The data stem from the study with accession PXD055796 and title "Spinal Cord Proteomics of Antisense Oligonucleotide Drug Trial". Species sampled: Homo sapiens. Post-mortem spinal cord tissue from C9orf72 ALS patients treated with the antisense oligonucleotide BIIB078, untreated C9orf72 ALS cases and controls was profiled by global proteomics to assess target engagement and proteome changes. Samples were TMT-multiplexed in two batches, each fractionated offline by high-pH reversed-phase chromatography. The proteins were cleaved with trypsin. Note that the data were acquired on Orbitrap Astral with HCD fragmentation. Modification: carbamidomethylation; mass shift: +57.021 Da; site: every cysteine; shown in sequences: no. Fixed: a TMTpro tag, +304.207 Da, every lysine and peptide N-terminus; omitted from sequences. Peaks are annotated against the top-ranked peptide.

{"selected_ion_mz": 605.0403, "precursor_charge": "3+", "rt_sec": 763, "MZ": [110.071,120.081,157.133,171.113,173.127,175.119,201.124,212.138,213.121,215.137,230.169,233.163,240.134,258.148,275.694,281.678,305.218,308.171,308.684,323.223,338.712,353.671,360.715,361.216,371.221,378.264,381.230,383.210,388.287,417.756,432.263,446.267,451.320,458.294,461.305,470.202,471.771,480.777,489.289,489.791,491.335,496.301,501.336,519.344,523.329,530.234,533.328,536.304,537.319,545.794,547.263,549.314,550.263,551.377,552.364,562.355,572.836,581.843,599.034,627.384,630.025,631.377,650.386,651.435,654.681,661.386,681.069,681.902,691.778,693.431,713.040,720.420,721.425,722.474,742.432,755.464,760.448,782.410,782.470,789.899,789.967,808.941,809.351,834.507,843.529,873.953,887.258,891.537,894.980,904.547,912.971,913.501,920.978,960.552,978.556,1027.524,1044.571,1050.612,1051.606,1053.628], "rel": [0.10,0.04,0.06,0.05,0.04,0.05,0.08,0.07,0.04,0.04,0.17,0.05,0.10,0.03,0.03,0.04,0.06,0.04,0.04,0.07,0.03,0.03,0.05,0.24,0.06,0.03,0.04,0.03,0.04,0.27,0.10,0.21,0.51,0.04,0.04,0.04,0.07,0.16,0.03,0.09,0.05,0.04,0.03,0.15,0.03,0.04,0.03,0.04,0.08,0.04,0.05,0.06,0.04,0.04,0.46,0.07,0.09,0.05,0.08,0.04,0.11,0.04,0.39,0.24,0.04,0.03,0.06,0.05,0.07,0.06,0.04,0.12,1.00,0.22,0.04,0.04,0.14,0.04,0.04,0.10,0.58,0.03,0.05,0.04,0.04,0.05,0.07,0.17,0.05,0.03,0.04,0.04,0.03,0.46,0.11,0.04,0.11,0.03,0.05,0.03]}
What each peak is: 451.32 y1 +K, 552.36 y2 +T, 651.44 y3 +V, 722.47 y4 +A, 432.26 y10+++, 519.34 b2 +TL, 650.39 b3 +M, 721.43 b4 +A, 834.51 b5 +L, 891.54 b6 +G, 978.56 b7 +S, 501.34 b2-H2O, 960.55 b7-H2O, 378.26 a1, 693.43 a4, 599.03 prec-H2O+++
Possible identities:
1. TLMALGSLAVTK	almost certain, 99%
Elemental formula: C69[13C]14H147N15[15N]4O22S | Calculated mass: 1812.1040 Da | Error: -2.7 ppm | Protein: Transgelin (TAGLN, Q01995) | Protein positions: 129-140 | Precursor neutral mass: 1812.099 Da